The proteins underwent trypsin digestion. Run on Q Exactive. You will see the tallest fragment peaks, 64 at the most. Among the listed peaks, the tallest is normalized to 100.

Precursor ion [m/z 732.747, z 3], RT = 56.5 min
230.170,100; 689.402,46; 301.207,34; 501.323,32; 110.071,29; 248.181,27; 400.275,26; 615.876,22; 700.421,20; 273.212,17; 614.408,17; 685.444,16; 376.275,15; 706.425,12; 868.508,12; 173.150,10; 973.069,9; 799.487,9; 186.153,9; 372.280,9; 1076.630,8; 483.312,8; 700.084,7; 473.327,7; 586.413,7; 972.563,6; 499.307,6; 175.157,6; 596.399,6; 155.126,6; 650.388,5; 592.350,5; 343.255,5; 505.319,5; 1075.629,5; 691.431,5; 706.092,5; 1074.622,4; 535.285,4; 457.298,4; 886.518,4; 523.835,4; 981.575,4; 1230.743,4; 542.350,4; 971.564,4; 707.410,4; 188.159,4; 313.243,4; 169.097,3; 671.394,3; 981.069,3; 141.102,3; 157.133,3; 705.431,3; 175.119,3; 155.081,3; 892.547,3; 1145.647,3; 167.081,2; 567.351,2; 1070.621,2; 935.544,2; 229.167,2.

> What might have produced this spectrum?
(+229.16)-AVTIANS(+79.97)PSK(+229.16)PSEK(+229.16)
Probability: 0.99

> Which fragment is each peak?
y1+ 376.275 | y2+ 505.319 | y3+ 592.350 | y4+ 689.402 | y5++ 523.835 | y6++ 567.351 | y7+ 1230.743 | y7++ 615.876 | b1+ 301.207 | b2+ 400.275 | b3+ 501.323 | b4+ 614.408 | b5+ 685.444 | b6+ 799.487 | y4-H2O+ 671.394 | y8-H3PO4++ 650.388 | y9-H3PO4++ 707.410 | b3-H2O+ 483.312 | b4-H2O+ 596.399 | b7-H3PO4+ 868.508 | b10-H3PO4++ 705.431 | a1+ 273.212 | a2+ 372.280 | a3+ 473.327 | a4+ 586.413 | parent-H3PO4+++ 700.084 | internal-PSK(+229.16) 542.350 | tag ion 230.170

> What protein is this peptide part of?
Serum response factor-binding protein 1 (SRFBP1, Q8NEF9), residues 197 to 210.

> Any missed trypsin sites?
Zero missed sites.

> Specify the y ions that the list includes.
y1, y2, y3, y4, y5, y6 and y7.